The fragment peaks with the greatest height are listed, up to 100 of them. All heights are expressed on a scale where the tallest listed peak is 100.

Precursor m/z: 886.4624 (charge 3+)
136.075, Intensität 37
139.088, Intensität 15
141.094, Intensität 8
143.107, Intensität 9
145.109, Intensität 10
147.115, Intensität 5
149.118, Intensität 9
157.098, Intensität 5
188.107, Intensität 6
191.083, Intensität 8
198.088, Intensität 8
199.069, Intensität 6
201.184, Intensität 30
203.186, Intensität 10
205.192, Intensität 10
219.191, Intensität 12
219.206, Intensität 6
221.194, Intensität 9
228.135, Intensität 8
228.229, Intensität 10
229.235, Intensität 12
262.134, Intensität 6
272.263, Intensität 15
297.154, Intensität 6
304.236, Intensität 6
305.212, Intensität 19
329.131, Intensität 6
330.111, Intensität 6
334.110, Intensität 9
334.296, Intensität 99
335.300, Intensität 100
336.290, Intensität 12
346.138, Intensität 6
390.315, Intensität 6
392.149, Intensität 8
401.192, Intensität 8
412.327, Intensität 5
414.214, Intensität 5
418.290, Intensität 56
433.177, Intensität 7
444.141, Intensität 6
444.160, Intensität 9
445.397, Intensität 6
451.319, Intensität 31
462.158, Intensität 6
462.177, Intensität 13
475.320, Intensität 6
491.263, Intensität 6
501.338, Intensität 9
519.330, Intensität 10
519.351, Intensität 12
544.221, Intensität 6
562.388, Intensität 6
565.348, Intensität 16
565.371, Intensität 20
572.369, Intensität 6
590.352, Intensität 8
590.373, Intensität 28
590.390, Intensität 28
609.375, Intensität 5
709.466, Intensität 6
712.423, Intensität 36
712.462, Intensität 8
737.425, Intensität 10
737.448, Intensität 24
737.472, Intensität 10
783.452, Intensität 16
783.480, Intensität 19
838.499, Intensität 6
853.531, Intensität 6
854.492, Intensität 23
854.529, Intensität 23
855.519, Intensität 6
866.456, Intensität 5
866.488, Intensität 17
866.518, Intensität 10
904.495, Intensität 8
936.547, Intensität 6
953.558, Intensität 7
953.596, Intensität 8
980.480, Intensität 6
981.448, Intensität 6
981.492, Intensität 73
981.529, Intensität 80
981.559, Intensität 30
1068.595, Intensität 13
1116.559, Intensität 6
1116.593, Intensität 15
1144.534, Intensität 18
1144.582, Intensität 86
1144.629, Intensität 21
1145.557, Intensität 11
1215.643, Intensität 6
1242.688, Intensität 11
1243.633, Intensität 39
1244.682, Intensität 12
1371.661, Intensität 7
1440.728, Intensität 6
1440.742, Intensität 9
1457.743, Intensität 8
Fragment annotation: {"451.32": "y1", "565.37": "y2", "712.42": "y3", "783.48": "y4", "854.49": "y5", "953.56": "y6", "1068.60": "y7", "418.29": "b1", "519.35": "b2", "590.39": "b3", "737.45": "b4", "866.49": "b5", "981.53": "b6", "1144.58": "b7", "1243.63": "b8", "936.55": "y6-NH3", "501.34": "b2-H2O", "572.37": "b3-H2O", "1440.73": "b10-H2O", "562.39": "a3", "838.50": "a5", "433.18": "SMDV internal", "136.08": "imm Y", "305.21": "whole tag"}
Rank 1: (+304.21)-ITAFEDYVQSMDVAAFNK(+304.21)
ID confidence: 99%
Modifications: an iTRAQ 8-plex tag on the N-terminus and an iTRAQ 8-plex tag on K18
Formula: C106[13C]14H185N27[15N]2O36S
Calculated mass: 2656.3668 Da
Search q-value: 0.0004
Species: Felis catus
Measured neutral mass: 2656.365 Da

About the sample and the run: The biological source of the sample is Felis catus. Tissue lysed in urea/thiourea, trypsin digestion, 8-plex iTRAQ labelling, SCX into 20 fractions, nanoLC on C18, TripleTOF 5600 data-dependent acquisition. The sample: time: 7 days post-infection. Enzyme: trypsin. Data acquired on TripleTOF 5600.